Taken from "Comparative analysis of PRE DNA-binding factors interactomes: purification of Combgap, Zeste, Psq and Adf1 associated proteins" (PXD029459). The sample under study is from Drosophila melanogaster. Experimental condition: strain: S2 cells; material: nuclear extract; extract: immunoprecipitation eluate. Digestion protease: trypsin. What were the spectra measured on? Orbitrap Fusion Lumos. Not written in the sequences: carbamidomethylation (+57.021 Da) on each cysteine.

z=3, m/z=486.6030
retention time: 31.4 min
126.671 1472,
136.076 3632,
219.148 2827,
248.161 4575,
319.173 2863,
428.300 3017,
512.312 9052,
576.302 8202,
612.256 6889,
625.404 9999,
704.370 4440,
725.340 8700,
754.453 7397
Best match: LRELLEQVNDTK
Match probability: 90%
Mass error: -0.9 ppm | Matched intensity: 60% | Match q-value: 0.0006 | Protein: Dihydroorotate dehydrogenase (quinone), mitochondrial (Dhod, P32748) | Residues: 233-244 | Neutral mass: 1456.787 Da
Peaks accounted for:
b5+	625.404
b4+	512.312
y5+	576.302
b6+	754.453
y2+	248.161
y6+	704.370